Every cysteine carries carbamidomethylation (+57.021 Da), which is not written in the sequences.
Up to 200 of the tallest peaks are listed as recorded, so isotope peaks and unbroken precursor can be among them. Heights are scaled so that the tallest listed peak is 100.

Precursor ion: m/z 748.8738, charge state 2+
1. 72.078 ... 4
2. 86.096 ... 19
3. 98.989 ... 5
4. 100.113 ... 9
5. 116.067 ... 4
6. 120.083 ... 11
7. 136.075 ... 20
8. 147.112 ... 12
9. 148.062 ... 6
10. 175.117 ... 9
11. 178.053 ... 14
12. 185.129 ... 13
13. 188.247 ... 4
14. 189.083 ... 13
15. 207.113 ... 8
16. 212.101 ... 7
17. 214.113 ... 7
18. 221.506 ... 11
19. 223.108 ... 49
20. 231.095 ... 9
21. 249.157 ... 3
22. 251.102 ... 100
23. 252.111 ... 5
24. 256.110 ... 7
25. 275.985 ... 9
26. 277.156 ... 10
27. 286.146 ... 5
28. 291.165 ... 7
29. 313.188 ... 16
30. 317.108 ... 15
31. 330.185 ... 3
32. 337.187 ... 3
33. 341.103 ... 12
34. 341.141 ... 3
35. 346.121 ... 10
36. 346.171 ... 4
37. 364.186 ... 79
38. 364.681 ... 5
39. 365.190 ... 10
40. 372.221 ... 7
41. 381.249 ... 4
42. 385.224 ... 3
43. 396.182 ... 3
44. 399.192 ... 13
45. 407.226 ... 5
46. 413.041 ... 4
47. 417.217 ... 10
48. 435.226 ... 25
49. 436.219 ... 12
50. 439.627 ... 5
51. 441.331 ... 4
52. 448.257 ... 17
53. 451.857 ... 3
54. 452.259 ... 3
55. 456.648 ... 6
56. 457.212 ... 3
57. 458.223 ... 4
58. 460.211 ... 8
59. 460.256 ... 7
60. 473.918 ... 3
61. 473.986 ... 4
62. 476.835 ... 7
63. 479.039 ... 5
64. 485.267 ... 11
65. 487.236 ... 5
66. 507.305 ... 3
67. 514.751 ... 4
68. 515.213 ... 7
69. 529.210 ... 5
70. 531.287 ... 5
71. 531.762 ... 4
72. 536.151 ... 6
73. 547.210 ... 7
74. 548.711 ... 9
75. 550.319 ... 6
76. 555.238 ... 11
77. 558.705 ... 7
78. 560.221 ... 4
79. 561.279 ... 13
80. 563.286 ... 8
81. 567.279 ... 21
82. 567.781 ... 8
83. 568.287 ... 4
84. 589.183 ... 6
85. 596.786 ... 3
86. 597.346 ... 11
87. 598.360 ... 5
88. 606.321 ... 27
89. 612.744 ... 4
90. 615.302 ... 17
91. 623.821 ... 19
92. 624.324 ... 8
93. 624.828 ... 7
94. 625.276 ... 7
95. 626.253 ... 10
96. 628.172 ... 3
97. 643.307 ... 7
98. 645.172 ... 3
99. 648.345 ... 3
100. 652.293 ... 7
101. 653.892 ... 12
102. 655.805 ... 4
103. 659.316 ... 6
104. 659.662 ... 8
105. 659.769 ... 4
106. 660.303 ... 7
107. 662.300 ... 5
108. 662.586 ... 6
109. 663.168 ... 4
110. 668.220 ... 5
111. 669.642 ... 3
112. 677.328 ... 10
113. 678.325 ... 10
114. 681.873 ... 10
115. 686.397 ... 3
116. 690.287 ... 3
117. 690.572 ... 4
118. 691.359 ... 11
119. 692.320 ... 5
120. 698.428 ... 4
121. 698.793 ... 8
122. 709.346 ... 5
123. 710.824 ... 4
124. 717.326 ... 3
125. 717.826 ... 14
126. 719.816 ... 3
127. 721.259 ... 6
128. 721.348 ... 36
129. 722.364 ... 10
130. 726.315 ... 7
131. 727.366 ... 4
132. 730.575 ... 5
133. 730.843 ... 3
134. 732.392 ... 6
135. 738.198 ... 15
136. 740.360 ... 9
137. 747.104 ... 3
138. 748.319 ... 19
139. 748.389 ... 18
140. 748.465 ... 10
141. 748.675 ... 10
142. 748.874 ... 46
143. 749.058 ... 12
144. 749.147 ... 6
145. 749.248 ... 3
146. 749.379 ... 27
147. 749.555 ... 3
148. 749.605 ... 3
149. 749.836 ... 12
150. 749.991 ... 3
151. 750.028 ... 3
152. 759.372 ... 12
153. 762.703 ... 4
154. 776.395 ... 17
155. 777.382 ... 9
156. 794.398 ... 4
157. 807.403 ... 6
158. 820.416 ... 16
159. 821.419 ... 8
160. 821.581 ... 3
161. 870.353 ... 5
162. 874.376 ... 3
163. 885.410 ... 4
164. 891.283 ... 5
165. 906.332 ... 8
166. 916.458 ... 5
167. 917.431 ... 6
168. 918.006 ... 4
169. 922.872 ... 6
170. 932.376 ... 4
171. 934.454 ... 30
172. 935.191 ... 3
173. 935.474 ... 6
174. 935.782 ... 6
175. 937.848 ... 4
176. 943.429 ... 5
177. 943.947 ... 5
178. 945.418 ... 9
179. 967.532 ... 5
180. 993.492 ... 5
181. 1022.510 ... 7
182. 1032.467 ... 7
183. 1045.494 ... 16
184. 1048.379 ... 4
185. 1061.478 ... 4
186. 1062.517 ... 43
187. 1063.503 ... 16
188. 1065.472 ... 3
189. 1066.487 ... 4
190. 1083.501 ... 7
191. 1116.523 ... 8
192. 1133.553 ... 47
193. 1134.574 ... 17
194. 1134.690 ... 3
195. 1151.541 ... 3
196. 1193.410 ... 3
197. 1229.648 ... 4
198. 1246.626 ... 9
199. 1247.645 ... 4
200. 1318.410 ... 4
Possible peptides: {"SYIAQNVN[+0.9840]GTGPFK": 0.99}
Modifications: deamidation on N8; Elemental formula: C67H101N17O22; Precursor mass error: +1.6 ppm; Intensity explained: 47%; Bonds covered: 9 of 13; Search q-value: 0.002; From protein: ABC-type dipeptide/oligopeptide/nickel transport system, substrate binding protein (dppA, I3R7C1); Location: 213-226; Observed mass: 1495.733 Da
Explained peaks: 251.102 (b2), 364.186 (b3), 223.108 (a2), 1133.553 (y11), 748.874 (parent^2), 1062.517 (y10), 721.348 (y7), 934.454 (y9), 606.321 (y6), 435.226 (b4), 567.279 (y11^2), 136.075 (Imm-Y), 86.096 (Imm-L/I), 623.821 (y12^2), 448.257 (y4), 776.395 (b7), 615.302 (y12-NH3^2), 1045.494 (y10-NH3), 313.188 (int. IAQ), 820.416 (y8), 185.129 (int. IA), 759.372 (b7-NH3), 147.112 (y1), 120.083 (Imm-F), 677.328 (b6), 365.190 (b3 M+1), 277.156 (y2-NH3), 417.217 (b4-H2O), 1246.626 (y12), 740.360 (parent-NH3^2), 624.324 (y12^2 M+1), 1116.523 (y11-NH3), 567.781 (y11^2 M+1), 821.419 (y8 M+1), 563.286 (b5), 660.303 (b6-NH3), 624.828 (y12^2 M+2), 1032.467 (b10-NH3), 659.316 (b6-H2O), 917.431 (y9-NH3), 916.458 (y9-H2O), 407.226 (a4), 531.287 (y5-H2O), 531.762 (y10^2), 346.171 (b3-H2O), 568.287 (y11^2 M+2), 72.078 (Imm-V), 874.376 (b8-NH3)

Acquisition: Sampled organism(s): Haloferax mediterranei ATCC 33500. For digestion, trypsin was used. Method used for fragmentation: CID.